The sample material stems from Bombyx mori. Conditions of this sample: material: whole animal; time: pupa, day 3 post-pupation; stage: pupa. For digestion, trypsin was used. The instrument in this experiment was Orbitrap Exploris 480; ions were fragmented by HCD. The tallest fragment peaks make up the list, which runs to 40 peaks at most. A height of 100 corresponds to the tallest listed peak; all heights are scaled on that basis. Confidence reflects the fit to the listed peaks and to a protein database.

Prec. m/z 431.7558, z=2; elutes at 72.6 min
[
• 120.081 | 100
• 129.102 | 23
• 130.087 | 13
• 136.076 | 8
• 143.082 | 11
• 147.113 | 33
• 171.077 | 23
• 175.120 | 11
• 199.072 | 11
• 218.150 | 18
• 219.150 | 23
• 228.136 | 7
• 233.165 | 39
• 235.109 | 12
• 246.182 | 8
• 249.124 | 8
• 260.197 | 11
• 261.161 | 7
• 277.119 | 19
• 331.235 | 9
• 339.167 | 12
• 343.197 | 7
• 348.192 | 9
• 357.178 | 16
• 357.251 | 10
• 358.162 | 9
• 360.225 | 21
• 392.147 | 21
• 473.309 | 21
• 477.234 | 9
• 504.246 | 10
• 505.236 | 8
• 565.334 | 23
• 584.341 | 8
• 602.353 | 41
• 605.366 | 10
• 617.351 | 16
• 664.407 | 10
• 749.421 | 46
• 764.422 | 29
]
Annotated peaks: 147.11 -> y1 +K, 246.18 -> y2 +V, 360.23 -> y3 +N, 473.31 -> y4 +I, 602.35 -> y5 +E, 749.42 -> y6 +F, 261.16 -> b2 +IF, 129.10 -> y1-H2O, 130.09 -> y1-NH3, 343.20 -> y3-NH3, 584.34 -> y5-H2O, 233.17 -> a2, 228.14 -> internal IN, 249.12 -> internal FE-CO, 277.12 -> internal FE, 339.17 -> internal EIN-H2O, 357.18 -> internal EIN, 504.25 -> internal FEIN, 120.08 -> imm(F)
Candidate: IFEINVK
Match confidence: very strong
Not ruled out: none found
Modifications: none
Theoretical neutral mass: 861.4960 Da
Error: +1.2 ppm
Matched intensity: 60%
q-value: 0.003
From protein: Dehydrogenase/reductase SDR family member 4 (A0A8R2AQH2)
Position in protein: 138-144
Taxon: Bombyx mori